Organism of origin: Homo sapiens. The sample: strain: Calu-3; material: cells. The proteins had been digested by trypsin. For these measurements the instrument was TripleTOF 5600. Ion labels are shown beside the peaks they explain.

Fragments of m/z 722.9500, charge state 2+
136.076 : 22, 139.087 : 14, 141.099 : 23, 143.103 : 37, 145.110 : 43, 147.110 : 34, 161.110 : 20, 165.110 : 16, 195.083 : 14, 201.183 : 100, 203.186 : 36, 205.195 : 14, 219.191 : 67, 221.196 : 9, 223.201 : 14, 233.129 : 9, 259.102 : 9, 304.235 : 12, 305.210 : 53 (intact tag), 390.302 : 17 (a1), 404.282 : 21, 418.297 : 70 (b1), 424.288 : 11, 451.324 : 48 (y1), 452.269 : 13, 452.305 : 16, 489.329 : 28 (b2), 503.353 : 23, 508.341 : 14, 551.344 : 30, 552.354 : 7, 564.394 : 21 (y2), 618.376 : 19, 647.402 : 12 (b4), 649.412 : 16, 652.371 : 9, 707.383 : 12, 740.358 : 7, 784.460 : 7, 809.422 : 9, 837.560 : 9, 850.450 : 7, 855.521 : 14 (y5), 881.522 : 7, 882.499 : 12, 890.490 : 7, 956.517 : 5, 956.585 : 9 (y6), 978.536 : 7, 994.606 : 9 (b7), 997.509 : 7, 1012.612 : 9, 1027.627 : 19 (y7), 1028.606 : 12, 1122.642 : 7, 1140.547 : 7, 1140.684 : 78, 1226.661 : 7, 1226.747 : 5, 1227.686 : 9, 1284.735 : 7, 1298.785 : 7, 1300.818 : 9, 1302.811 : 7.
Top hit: [iTRAQ8plex]-IATGSFLK[iTRAQ8plex] (98%)
Modifications: an iTRAQ 8-plex tag on the N-terminus and an iTRAQ 8-plex tag on K8 | Molecular formula: C53[13C]14H113N15[15N]2O17 | Theoretical neutral mass: 1443.8911 Da | Cleavages seen: 6 of 7 | Protein's organism: Homo sapiens | Neutral mass: 1443.885 Da | Order taken from the database: S5-F6